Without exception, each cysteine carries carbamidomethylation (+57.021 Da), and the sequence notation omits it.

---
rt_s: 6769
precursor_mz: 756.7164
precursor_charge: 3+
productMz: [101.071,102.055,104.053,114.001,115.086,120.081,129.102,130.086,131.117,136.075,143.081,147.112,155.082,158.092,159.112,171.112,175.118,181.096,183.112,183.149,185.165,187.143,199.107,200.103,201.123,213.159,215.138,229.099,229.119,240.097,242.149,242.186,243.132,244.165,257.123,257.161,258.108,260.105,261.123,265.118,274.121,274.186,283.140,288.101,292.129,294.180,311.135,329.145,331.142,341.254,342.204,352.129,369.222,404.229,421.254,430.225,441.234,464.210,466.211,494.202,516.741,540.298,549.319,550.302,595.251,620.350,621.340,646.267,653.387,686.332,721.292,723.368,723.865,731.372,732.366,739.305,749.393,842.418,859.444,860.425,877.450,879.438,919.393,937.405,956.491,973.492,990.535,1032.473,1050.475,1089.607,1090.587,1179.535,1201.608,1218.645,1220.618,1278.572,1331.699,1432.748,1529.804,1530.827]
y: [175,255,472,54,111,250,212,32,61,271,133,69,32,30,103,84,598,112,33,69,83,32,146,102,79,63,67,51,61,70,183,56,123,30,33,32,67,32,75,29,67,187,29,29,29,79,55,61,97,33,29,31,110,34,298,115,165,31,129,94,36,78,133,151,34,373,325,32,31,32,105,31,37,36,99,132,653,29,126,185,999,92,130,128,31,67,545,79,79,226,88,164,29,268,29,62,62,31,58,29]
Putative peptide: AAMGYTGSPTIEVLQQAQ[+0.9840]FVR (0.95) / AAMGYTGSPTIEVLQQ[+0.9840]AQFVR (0.05)
Formula: C100H158N26O32S
Calculated mass: 2267.1256 Da
Intensity explained: 75%
Bonds covered: 17 of 20
Observed mass: 2267.127 Da
Residues whose order the peaks leave open: G7-S8, P9-T10
What each peak is for the first candidate: 175.12 y(1), 274.19 y(2), 421.25 y(3), 550.30 y(4), 621.34 y(5), 749.39 y(6), 877.45 y(7), 990.54 y(8), 1089.61 y(9), 1218.65 y(10), 143.08 b(2), 274.12 b(3), 331.14 b(4), 494.20 b(5), 595.25 b(6), 739.31 b(8), 937.41 b(10), 1179.54 b(12), 158.09 y(1)-NH3, 257.16 y(2)-NH3, 404.23 y(3)-NH3, 732.37 y(6)-NH3, 860.43 y(7)-NH3, 1201.61 y(10)-NH3, 721.29 b(8)-H2O, 919.39 b(10)-H2O, 1032.47 b(11)-H2O, 115.09 a(2), 466.21 a(5), 171.11 internal-PT-CO, 181.10 internal-PT-H2O, 185.17 internal-VL-CO, 187.14 internal-TI-CO, 199.11 internal-PT, 200.10 internal-QA, 201.12 internal-EV-CO, 213.16 internal-VL, 215.14 internal-TI, 229.12 internal-EV, 242.15 internal-LQ, 243.13 internal-IE, 257.12 internal-QQ, 260.11 internal-AMG, 265.12 internal-YT, 329.15 internal-QAQ[+0.9840], 342.20 internal-IEV, 352.13 internal-MGY, 441.23 internal-PTIE, 540.30 internal-PTIEV, 653.39 internal-PTIEVL, 101.07 imm(Q), 102.06 imm(E), 104.05 imm(M), 120.08 imm(F), 136.08 imm(Y)

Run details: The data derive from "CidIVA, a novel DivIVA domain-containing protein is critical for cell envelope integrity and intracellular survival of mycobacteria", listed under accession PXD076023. The sample: organism: Mycobacterium smegmatis; material: cell lysate immunoprecipitate; treatment: anti-FLAG pull-down; time: 12 h growth. The proteins underwent trypsin digestion. Instrument: orbitrap; fragmentation: HCD.